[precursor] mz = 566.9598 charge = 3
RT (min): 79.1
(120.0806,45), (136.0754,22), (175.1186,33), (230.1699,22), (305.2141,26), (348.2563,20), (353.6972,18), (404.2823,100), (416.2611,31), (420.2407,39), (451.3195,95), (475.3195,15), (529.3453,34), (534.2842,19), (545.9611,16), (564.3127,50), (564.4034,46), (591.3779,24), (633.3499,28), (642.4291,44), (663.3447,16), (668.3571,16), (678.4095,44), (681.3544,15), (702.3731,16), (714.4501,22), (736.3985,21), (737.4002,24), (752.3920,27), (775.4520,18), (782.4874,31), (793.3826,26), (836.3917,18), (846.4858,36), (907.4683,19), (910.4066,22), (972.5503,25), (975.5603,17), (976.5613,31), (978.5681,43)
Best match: (tmtpro)-VC(cam)C(cam)EGM(ox)LIQLR 99%
Mods: a TMTpro tag on the N-terminus, carbamidomethylation on C2, carbamidomethylation on C3 and oxidation on M6 | Precursor error: -0.7 ppm | Share of listed intensity explained: 34% | From protein: PAT complex subunit CCDC47 (CCDC47, Q96A33) | Species: Homo sapiens | Stretches of unproven order: C3-E4, Q9-L10
What each peak is:
175.1186  y1+
416.2611  y3+
529.3453  y4+
642.4291  y5+
846.4858  y7+
404.2823  b1+
564.3127  b2+
910.4066  b5+
782.4874  y7-CH4SO+
305.2141  whole tag

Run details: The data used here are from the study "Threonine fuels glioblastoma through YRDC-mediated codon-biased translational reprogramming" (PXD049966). The analysed material came from Homo sapiens. Cell pellets lysed in NP-40 buffer with protease and phosphatase inhibitors; 50 µg protein trypsin-digested, TMTpro labelled, fractionated, and analysed on an Orbitrap Fusion Lumos with MS2 acquisition. Recorded for this sample: strain: GSC456; material: glioblastoma stem cells; health: glioblastoma; fraction: 04. The protease here was trypsin. Mass spectrometer Orbitrap Fusion Lumos, fragmentation HCD.